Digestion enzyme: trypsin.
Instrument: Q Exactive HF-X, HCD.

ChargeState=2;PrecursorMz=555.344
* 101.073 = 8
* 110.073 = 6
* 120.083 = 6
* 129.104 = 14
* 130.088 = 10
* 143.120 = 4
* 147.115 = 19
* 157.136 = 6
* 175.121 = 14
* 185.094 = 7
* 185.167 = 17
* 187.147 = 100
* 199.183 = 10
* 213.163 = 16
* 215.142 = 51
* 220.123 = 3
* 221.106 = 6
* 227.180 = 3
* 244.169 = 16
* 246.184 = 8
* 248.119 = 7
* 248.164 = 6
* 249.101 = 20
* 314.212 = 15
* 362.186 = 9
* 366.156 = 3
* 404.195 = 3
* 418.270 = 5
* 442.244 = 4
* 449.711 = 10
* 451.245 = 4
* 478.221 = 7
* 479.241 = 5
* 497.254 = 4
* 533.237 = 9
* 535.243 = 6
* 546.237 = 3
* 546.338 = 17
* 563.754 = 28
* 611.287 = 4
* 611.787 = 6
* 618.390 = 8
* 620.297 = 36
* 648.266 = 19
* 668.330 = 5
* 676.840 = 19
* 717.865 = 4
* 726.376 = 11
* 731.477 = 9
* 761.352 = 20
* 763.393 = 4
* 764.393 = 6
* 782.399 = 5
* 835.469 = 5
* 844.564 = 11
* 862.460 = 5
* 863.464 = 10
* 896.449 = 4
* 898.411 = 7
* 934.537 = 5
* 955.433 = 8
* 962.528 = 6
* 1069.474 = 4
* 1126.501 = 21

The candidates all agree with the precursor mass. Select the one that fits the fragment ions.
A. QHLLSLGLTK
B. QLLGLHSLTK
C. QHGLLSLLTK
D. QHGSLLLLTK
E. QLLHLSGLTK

A

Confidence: 0.99
Fragment assignments: 249.101 (b2-NH3), 147.115 (y1), 546.338 (prec-H2O++), 129.104 (y1-H2O), 844.564 (y8), 130.088 (y1-NH3), 731.477 (y7), 362.186 (b3-NH3), 618.390 (y6), 101.073 (a1), 248.119 (b2-H2O), 110.073 (imm(H)), 248.164 (y2), 418.270 (y4)
Likely interfering peptide: TLVLIGNGHIDENDR, 3+, precursor 555.96. Ions: 175.121 (y1), 215.142 (b2), 314.212 (b3), 404.195 (y3), 533.237 (y4), 648.266 (y5), 761.352 (y6), 898.411 (y7), 955.433 (y8), 1069.474 (y9), 1126.501 (y10)